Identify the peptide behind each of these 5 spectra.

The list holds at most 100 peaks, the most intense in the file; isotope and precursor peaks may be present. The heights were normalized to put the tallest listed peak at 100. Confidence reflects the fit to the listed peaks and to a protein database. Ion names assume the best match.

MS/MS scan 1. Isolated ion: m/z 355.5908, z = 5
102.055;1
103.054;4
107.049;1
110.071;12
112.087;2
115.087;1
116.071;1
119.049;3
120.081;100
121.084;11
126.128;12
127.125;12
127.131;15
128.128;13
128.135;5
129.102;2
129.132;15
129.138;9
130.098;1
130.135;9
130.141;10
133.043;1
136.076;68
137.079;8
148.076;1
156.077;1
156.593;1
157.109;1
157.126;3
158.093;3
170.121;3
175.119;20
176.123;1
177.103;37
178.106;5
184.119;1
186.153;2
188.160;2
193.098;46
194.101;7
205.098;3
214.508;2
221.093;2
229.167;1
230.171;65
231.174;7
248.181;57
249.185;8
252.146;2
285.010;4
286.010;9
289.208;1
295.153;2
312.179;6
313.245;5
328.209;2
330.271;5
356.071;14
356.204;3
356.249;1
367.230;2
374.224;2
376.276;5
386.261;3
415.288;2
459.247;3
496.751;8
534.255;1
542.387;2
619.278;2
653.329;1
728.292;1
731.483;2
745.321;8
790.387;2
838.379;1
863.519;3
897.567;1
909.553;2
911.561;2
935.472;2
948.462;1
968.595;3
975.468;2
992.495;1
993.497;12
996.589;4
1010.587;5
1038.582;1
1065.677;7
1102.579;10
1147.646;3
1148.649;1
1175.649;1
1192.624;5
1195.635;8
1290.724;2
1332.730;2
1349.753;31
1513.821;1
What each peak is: y1 +R = 175.119, y2 +H = 312.179, y2++ = 156.593, y3 +F = 459.247, y4 +C(+57.02) = 619.278, y1-H2O = 157.109, y1-NH3 = 158.093, y2-NH3 = 295.153, y6-H2O = 745.321, y7-H2O = 1102.579, imm. H = 110.071, imm. R-NH3 = 112.087, imm. F = 120.081, imm. C(cam) = 133.043, imm. Y = 136.076, intact tag = 230.171, tag reporter = 126.128, tag reporter = 127.125, tag reporter = 127.131, tag reporter = 128.128, tag reporter = 128.135, tag reporter = 129.132, tag reporter = 129.138, tag reporter = 130.135, tag reporter = 130.141, imm. F isotope = 121.084, imm. Y isotope = 137.079, y1 isotope = 176.123, intact tag isotope = 231.174
Candidate sequences:
  (+229.16)-GFGYK(+229.16)GSC(+57.02)FHR (highly likely, 90%)
Molecular formula: C75[13C]8H122N20[15N]2O19S
Precursor mass error: -0.6 ppm
Cleavages seen: 4 of 10
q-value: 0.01

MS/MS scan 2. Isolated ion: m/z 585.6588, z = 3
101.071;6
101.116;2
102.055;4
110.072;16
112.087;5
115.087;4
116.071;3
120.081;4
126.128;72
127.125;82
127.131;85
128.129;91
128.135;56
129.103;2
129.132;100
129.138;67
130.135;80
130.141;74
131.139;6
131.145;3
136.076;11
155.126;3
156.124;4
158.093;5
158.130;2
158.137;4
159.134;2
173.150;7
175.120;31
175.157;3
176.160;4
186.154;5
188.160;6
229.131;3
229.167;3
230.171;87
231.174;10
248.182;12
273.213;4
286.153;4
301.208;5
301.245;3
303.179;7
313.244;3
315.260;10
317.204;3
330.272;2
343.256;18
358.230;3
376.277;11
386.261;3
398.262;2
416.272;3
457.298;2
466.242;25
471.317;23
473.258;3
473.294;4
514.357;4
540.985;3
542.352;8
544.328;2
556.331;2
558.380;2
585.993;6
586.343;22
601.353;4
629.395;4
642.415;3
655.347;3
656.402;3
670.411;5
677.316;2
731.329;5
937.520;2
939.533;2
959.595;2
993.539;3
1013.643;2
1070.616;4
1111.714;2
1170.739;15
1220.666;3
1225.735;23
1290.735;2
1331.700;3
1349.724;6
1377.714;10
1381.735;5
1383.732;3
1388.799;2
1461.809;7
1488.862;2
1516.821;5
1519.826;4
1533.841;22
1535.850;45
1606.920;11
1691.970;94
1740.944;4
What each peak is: y1 +R = 175.120, y2 +Q = 303.179, y3 +Y = 466.242, b1 +(+229.16)-L = 343.256, b2 +Q = 471.317, b3 +A = 542.352, b4 +Q = 670.411, y1-NH3 = 158.093, y2-NH3 = 286.153, y8-CH4SO = 1220.666, b7-CH4SO = 1225.735, b8-CH4SO = 1388.799, a1 = 315.260, a3 = 514.357, a4 = 642.415, imm. Q = 101.071, imm. R-NH3 = 112.087, imm. Y = 136.076, intact tag = 230.171, tag reporter = 126.128, tag reporter = 127.125, tag reporter = 127.131, tag reporter = 128.129, tag reporter = 128.135, tag reporter = 129.132, tag reporter = 129.138, tag reporter = 130.135, tag reporter = 130.141, tag reporter = 131.139, tag reporter = 131.145, intact tag isotope = 231.174
Candidate sequences:
  (+229.16)-LQAQM(+15.99)K(+229.16)DYQR (almost certain, 99%)
Molecular formula: C70[13C]8H129N19[15N]2O22S
Precursor mass error: -0.3 ppm
Cleavages seen: 7 of 9
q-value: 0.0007

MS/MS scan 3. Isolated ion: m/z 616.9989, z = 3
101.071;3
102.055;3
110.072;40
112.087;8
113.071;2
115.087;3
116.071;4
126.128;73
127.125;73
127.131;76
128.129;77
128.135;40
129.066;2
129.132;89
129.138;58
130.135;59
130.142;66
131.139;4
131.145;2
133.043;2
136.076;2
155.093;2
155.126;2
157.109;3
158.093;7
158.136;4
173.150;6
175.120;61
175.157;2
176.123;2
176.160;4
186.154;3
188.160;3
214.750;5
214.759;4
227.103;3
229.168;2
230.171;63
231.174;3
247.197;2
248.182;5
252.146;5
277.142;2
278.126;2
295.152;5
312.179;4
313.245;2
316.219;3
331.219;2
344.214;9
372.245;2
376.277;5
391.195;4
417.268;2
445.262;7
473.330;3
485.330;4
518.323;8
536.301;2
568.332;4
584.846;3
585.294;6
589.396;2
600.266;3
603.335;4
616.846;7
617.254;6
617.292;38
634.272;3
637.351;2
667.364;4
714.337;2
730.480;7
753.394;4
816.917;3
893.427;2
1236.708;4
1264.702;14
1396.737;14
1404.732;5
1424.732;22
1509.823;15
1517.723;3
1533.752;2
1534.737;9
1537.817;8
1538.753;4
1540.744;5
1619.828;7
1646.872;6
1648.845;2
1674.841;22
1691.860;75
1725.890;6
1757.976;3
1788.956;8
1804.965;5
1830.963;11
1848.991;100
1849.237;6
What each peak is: y1 +R = 175.120, y2 +H = 312.179, y4 +C(+57.02)L = 585.294, y5 +E = 714.337, y6++ +K(+229.16) = 536.301, y8++ +TT = 637.351, y9 +M = 1404.732, y10++ +T = 753.394, b1 +(+229.16)-N = 344.214, b2 +T = 445.262, b6++ = 568.332, b7 +E = 1264.702, b8 +C(+57.02) = 1424.732, b9 +L = 1537.817, y1-H2O = 157.109, y1-NH3 = 158.093, y2-NH3 = 295.152, a1 = 316.219, a2 = 417.268, a7 = 1236.708, a8 = 1396.737, a9 = 1509.823, prec = 1848.991, imm. E = 102.055, imm. H = 110.072, imm. R-NH3 = 112.087, imm. C(cam) = 133.043, intact tag = 230.171, tag reporter = 126.128, tag reporter = 127.125, tag reporter = 127.131, tag reporter = 128.129, tag reporter = 128.135, tag reporter = 129.132, tag reporter = 129.138, tag reporter = 130.135, tag reporter = 130.142, tag reporter = 131.139, tag reporter = 131.145, y1 isotope = 176.123, intact tag isotope = 231.174
Candidate sequences:
  (+229.16)-NTMTTK(+229.16)EC(+57.02)LHR (almost certain, 99%)
Molecular formula: C71[13C]8H135N21[15N]2O23S2
Precursor mass error: -0.2 ppm
Cleavages seen: 9 of 10
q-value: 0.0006

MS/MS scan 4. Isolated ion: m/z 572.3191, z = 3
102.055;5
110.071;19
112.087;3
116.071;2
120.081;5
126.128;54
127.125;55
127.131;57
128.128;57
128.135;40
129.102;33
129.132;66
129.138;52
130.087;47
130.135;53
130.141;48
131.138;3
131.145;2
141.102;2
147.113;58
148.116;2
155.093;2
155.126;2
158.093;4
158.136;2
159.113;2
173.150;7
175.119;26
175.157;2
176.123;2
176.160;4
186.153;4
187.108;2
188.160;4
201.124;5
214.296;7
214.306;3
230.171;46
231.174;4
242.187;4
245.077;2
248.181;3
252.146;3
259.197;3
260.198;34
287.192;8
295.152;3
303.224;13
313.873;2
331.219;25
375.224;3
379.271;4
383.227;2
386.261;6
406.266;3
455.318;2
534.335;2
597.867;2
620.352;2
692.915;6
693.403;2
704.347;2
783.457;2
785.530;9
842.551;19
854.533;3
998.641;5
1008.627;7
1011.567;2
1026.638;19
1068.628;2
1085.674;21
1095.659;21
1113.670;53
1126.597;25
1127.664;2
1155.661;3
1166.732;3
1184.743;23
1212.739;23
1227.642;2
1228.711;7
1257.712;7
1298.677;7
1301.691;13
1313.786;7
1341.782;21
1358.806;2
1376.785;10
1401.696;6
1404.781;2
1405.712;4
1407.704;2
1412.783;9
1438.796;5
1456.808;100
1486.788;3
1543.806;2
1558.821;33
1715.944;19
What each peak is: y1 +R = 175.119, y6 = 704.347, b1 +(+229.16)-G = 287.192, b6 = 1068.628, b7 +S = 1155.661, y1-NH3 = 158.093, y2-NH3 = 295.152, a1 = 259.197, a2 = 406.266, a7 = 1127.664, imm. H = 110.071, imm. R-NH3 = 112.087, imm. F = 120.081, intact tag = 230.171, tag reporter = 126.128, tag reporter = 127.125, tag reporter = 127.131, tag reporter = 128.128, tag reporter = 128.135, tag reporter = 129.132, tag reporter = 129.138, tag reporter = 130.135, tag reporter = 130.141, tag reporter = 131.138, tag reporter = 131.145, y1 isotope = 176.123, intact tag isotope = 231.174
Candidate sequences:
  (+229.16)-GFGYK(+229.16)GSTFHR (highly likely, 90%)
Molecular formula: C74[13C]8H121N19[15N]2O19
Precursor mass error: -0.1 ppm
Cleavages seen: 5 of 10
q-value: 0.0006

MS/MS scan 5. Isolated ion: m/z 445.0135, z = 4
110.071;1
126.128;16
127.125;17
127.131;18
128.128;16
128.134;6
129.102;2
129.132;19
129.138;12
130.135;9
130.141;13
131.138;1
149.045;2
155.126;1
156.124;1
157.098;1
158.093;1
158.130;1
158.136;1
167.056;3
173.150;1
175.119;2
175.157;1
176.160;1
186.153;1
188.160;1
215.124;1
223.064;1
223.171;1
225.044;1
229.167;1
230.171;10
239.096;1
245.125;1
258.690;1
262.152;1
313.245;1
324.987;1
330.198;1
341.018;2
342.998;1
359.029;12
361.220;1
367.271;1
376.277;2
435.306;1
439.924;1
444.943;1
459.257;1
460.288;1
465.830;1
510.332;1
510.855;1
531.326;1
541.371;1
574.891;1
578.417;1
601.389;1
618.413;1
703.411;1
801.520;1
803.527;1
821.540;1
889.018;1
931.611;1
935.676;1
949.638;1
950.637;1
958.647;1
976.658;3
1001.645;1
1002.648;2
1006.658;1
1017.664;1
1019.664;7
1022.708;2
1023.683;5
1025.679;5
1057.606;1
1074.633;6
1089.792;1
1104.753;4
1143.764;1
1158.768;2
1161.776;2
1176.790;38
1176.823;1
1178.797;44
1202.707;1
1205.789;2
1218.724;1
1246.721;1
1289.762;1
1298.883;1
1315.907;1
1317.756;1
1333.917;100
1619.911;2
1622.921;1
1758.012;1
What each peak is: y1 +R = 175.119, y2 +S = 262.152, y3 +V = 361.220, y4 +V = 460.288, y5 +A = 531.326, y7 +TA = 703.411, b5 = 1074.633, b7 +TA = 1246.721, b8 +A = 1317.756, b8+++ = 439.924, y1-NH3 = 158.093, y2-NH3 = 245.125, b5-NH3 = 1057.606, a7 = 1218.724, a8 = 1289.762, prec++ = 889.018, intact tag = 230.171, tag reporter = 126.128, tag reporter = 127.125, tag reporter = 127.131, tag reporter = 128.128, tag reporter = 128.134, tag reporter = 129.132, tag reporter = 129.138, tag reporter = 130.135, tag reporter = 130.141, tag reporter = 131.138
Candidate sequences:
  (+229.16)-RSEK(+229.16)DTAAVVSR (highly likely, 90%)
Molecular formula: C69[13C]8H135N21[15N]2O24
Precursor mass error: -0.6 ppm
Cleavages seen: 6 of 11
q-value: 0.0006

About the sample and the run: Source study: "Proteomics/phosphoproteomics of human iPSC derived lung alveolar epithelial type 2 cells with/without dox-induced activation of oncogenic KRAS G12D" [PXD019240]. The sample material stems from Homo sapiens. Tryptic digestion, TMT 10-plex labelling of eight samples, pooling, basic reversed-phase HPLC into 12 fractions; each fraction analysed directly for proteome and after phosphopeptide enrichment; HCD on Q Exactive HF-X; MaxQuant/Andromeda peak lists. Proteins were proteolysed with trypsin. Spectra were acquired on Q Exactive HF-X. Fragments with a clear isotope pattern were recalculated as singly charged ions.